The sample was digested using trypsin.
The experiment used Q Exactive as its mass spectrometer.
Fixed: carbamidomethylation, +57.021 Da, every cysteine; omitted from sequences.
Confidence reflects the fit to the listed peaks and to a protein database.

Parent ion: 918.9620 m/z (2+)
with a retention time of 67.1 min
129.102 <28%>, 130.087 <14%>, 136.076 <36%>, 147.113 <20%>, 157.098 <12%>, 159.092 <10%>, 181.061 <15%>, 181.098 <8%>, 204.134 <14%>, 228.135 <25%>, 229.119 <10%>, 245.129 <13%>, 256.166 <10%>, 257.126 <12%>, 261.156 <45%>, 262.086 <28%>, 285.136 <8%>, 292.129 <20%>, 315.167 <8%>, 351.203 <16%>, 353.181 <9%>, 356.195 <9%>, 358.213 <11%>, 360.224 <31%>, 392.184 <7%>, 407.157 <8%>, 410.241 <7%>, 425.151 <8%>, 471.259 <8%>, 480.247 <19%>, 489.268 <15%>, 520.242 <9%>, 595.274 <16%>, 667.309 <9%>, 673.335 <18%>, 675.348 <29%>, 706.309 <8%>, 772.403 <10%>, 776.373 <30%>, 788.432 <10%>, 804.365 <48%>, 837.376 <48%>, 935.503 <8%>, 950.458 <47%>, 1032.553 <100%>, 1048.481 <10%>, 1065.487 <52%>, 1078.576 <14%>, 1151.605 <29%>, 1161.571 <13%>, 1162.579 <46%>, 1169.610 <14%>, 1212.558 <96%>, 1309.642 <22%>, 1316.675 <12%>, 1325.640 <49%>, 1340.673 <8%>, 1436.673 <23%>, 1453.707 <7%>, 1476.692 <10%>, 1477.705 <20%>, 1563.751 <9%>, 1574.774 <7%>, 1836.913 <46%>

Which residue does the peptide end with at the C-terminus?
Lysine, symbol K.

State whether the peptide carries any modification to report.
No, none to report.

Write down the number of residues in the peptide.
Residues: 16.

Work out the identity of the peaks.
{"a2": 129.102, "y1-17": 130.087, "y1": 147.113, "b2": 157.098, "b3": 256.166, "y3": 351.203, "int(VQQ)": 356.195, "y4": 480.247, "y5": 595.274, "y6-17": 706.309, "y7": 837.376, "y8": 950.458, "y9": 1065.487, "y10": 1212.558, "y11": 1325.640, "y12-17": 1436.673, "y12": 1453.707, "y13-18": 1563.751, "precursor": 1836.913}

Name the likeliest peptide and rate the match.
GVVQQIFDINQDEGFK (confidence 99%)
Likely co-fragmented peptide: LDYQFHPFIWEVGGK [z=2] - y2 204.134, b2 229.119, y3 261.156, y4 360.224, b3 392.184, y5 489.268, b4 520.242, b5 667.309, y6 675.348, y7 788.432, b6 804.365, y8 935.503, y9 1032.553, b9 1161.571, y10 1169.610, y11 1316.675, b11 1476.692